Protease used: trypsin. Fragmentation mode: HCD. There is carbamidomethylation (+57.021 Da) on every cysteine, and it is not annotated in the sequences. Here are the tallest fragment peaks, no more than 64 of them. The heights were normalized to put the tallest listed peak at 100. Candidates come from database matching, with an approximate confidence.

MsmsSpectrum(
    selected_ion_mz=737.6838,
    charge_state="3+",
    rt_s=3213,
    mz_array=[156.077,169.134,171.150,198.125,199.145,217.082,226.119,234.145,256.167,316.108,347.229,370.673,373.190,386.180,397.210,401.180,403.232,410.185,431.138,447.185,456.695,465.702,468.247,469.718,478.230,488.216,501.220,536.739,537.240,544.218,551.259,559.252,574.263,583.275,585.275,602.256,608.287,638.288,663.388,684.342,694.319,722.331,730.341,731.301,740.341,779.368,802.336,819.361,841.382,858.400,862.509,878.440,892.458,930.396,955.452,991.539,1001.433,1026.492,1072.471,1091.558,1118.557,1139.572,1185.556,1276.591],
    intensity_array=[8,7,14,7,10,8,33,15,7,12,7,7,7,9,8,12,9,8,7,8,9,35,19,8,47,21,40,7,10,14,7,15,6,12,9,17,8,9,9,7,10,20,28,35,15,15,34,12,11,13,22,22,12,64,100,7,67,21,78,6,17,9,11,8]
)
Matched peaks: y2+ = 234.145; y3+ = 397.210; y4+ = 468.247; y5+ = 583.275; y6+ = 730.341; y7+ = 858.400; y8+ = 955.452; y8++ = 478.230; y9+ = 1026.492; y10+ = 1139.572; b5+ = 602.256; b6+ = 731.301; b7+ = 802.336; b8+ = 930.396; b8++ = 465.702; b9+ = 1001.433; b9++ = 501.220; b10+ = 1072.471; b10++ = 536.739; b11+ = 1185.556; y8-NH3++ = 469.718; b4-H2O+ = 447.185; b8-H2O++ = 456.695; a5+ = 574.263; PQ-CO internal = 198.125; PQ internal = 226.119; AAL internal = 256.167; PQF internal = 373.190; PQFD internal = 488.216; PQFDA internal = 559.252
Proposed sequence: [+42.0106]-SYTAHEAQAALAPQFDAYSK
Confidence in the match: near certain
Other candidates: nothing close
Modified residues: acetylation on the N-terminus
Calculated monoisotopic mass: 2210.0280 Da
Precursor mass error: +0.7 ppm
Bonds covered: 14 of 19
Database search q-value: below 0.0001
Observed mass: 2210.030 Da